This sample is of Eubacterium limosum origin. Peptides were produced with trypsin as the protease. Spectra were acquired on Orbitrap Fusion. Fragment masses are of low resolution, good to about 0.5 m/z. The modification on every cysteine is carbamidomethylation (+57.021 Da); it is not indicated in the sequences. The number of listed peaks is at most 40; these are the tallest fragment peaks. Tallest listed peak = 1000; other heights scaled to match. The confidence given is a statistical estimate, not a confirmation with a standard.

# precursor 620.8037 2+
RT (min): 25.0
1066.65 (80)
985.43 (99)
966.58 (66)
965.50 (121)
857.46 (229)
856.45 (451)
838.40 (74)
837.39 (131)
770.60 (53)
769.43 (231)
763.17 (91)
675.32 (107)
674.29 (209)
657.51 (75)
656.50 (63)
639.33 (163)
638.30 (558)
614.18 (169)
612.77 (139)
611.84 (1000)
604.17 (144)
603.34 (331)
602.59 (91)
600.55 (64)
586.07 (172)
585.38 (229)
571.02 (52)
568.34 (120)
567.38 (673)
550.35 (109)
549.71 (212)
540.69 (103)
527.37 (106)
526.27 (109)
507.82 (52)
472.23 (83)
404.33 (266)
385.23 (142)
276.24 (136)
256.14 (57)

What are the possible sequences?
1. AALESMAYQTR	near certain

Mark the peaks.
- 256.14: b3
- 276.24: y2
- 385.23: b4
- 404.33: y3
- 472.23: b5
- 567.38: y4
- 568.34: y4 13C
- 585.38: y10++ or b6-H2O
- 603.34: b6
- 604.17: b6 13C
- 611.84: precursor-H2O++
- 638.30: y5
- 639.33: y5 13C
- 656.50: b7-H2O
- 674.29: b7
- 675.32: b7 13C
- 769.43: y6
- 770.60: y6 13C
- 837.39: b8
- 856.45: y7
- 857.46: y7 13C
- 965.50: b9
- 966.58: b9 13C
- 985.43: y8
- 1066.65: b10

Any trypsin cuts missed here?
None.